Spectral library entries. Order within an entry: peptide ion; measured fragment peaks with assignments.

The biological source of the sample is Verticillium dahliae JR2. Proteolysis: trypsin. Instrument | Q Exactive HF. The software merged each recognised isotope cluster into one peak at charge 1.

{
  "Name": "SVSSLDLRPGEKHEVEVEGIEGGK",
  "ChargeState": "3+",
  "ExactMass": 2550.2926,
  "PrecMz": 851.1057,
  "masses": [187.108, 204.135, 231.125, 256.129, 261.156, 267.108, 274.141, 325.150, 343.163, 372.188, 390.199, 403.182, 472.291, 474.255, 560.309, 589.286, 672.367, 675.345, 681.400, 681.887, 689.351, 689.867, 703.868, 706.370, 754.385, 760.409, 768.385, 768.897, 788.414, 833.445, 845.437, 847.425, 858.469, 882.440, 917.455, 925.476, 931.976, 982.017, 982.506, 1016.525, 1025.011, 1025.535, 1054.559, 1081.572, 1082.058, 1083.572, 1141.586, 1145.568, 1147.065, 1158.608, 1174.588, 1184.090, 1269.676, 1282.614, 1282.628, 1349.696, 1388.729, 1634.849, 1864.956, 2078.052, 2191.127, 2278.161, 2365.204, 2553.282],
  "heights": [22, 10, 8, 2, 26, 5, 2, 3, 6, 8, 17, 3, 2, 2, 17, 3, 3, 6, 2, 2, 15, 2, 2, 2, 2, 2, 12, 8, 11, 6, 9, 8, 17, 3, 28, 2, 2, 23, 14, 38, 6, 4, 10, 4, 3, 6, 15, 38, 2, 6, 7, 17, 39, 8, 25, 2, 43, 10, 4, 17, 9, 14, 100, 22],
  "assignment": ["b2", "y2", "", "b3-18", "y3", "internal-HE", "b3", "", "b4-18", "y4-18", "y4", "internal-SSLD", "", "b5", "y6", "b6", "", "", "", "", "y7", "", "b13^2+", "", "", "", "b14^2+", "", "y8", "", "precursor-17^3+", "y16^2+", "b8", "b16^2+", "y9", "y17^2+", "b17^2+", "y18^2+", "", "y10", "b19^2+", "", "", "b20^2+", "", "", "b11", "y11", "", "", "b22^2+", "", "b12", "", "y12", "", "b13-18", "b15", "", "y19", "y20", "y21", "y22", ""]
}
P(correct): 99%